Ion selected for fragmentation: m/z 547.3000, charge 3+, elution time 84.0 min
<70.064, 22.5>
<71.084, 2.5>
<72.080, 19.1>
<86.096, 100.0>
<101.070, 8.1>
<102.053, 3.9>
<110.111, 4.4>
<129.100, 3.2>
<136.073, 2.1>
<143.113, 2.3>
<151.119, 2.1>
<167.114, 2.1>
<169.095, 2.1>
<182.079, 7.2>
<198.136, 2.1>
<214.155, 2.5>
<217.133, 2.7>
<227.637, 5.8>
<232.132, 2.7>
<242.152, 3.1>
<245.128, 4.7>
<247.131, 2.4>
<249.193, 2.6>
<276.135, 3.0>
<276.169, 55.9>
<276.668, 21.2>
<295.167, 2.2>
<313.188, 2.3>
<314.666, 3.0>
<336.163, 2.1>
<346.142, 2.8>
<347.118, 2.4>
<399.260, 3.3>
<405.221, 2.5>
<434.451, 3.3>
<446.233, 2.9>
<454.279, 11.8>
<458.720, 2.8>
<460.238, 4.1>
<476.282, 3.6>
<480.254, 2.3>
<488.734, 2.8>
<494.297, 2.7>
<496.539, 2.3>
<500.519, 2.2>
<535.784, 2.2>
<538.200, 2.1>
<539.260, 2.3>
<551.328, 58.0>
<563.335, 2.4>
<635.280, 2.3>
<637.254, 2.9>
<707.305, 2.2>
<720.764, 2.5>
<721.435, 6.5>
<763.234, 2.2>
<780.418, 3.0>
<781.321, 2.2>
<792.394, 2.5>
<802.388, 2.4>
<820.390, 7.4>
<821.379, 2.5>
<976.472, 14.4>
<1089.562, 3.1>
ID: MLGEFELVGIPPAPR(me) - strong
Mods: methylation on R15
Formula: C76H122N18O20S
Theoretical neutral mass: 1638.8803 Da
Precursor error: -1.3 ppm
Share of listed intensity explained: 66%
Bond coverage: 7 of 14
Neutral mass: 1638.878 Da
Order not fixed by the main ion series: M1-L2, G3-E6, P12-R15
Peak labels:
<70.064, 22.5> <imm P>
<71.084, 2.5> <?>
<72.080, 19.1> <imm V>
<86.096, 100.0> <imm L/I>
<101.070, 8.1> <?>
<102.053, 3.9> <?>
<110.111, 4.4> <?>
<129.100, 3.2> <?>
<136.073, 2.1> <?>
<143.113, 2.3> <?>
<151.119, 2.1> <?>
<167.114, 2.1> <?>
<169.095, 2.1> <PA internal>
<182.079, 7.2> <?>
<198.136, 2.1> <?>
<214.155, 2.5> <?>
<217.133, 2.7> <a2+>
<227.637, 5.8> <?>
<232.132, 2.7> <?>
<242.152, 3.1> <?>
<245.128, 4.7> <b2+>
<247.131, 2.4> <?>
<249.193, 2.6> <?>
<276.135, 3.0> <?>
<276.169, 55.9> <y5++>
<276.668, 21.2> <?>
<295.167, 2.2> <?>
<313.188, 2.3> <?>
<314.666, 3.0> <?>
<336.163, 2.1> <?>
<346.142, 2.8> <?>
<347.118, 2.4> <?>
<399.260, 3.3> <?>
<405.221, 2.5> <?>
<434.451, 3.3> <?>
<446.233, 2.9> <?>
<454.279, 11.8> <y4+>
<458.720, 2.8> <?>
<460.238, 4.1> <?>
<476.282, 3.6> <?>
<480.254, 2.3> <?>
<488.734, 2.8> <?>
<494.297, 2.7> <?>
<496.539, 2.3> <?>
<500.519, 2.2> <?>
<535.784, 2.2> <?>
<538.200, 2.1> <?>
<539.260, 2.3> <?>
<551.328, 58.0> <y5+>
<563.335, 2.4> <?>
<635.280, 2.3> <?>
<637.254, 2.9> <?>
<707.305, 2.2> <b6+>
<720.764, 2.5> <?>
<721.435, 6.5> <y7+>
<763.234, 2.2> <?>
<780.418, 3.0> <?>
<781.321, 2.2> <?>
<792.394, 2.5> <a7+>
<802.388, 2.4> <?>
<820.390, 7.4> <b7+>
<821.379, 2.5> <?>
<976.472, 14.4> <b9+>
<1089.562, 3.1> <b10+>

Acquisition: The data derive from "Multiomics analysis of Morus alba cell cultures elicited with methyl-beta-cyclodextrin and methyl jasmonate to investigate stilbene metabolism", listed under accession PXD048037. In terms of species, the sample is from Morus alba. Conditions of this sample: material: suspension culture cells; extract: total protein, phenol extraction, tryptic digest. The proteins had been digested by trypsin. Spectra were acquired by CID fragmentation; the instrument was 6550 iFunnel Q-TOF LC/MS.